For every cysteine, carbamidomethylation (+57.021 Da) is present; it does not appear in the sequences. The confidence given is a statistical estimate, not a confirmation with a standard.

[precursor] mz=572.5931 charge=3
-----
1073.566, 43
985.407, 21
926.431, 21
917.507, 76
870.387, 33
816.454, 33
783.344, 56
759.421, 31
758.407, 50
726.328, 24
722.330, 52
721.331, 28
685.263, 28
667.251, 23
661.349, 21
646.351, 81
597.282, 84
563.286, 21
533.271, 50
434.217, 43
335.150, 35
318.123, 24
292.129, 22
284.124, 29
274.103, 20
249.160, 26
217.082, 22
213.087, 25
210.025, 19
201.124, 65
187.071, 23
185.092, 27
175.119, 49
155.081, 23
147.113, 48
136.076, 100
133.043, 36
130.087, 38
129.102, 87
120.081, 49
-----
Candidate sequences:
1. LYQASPADSGEYVCR (0.99)
Mods: only the fixed ones | Monoisotopic mass: 1714.7621 Da | Precursor error: -2.7 ppm | Share of listed intensity explained: 38% | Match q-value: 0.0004 | Protein match: Basement membrane-specific heparan sulfate proteoglycan core protein (HSPG2, P98160) | Position in protein: 2394-2408 | Taxon: Homo sapiens | Precursor neutral mass: 1714.757 Da | Residues the ladder does not order: L1-S5, P6-A7
Fragment ions: 133.043 imm. C(cam), 136.076 imm. Y, 175.119 y1, 249.160 a2, 274.103 internal-ADS, 284.124 internal-PAD, 318.123 y2-NH3, 335.150 y2, 434.217 y3, 563.286 b5, 597.282 y4, 726.328 y5, 783.344 y6, 870.387 y7, 985.407 y8

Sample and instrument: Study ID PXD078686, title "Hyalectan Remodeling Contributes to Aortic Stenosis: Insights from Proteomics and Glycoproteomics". The sample derives from Homo sapiens. The sample: material: aortic valve leaflet; extract: 4 M guanidine hydrochloride extract (core matrisome), deglycosylated. Peptides were produced with trypsin as the protease. For these measurements the instrument was Q Exactive HF and fragmentation was done by HCD.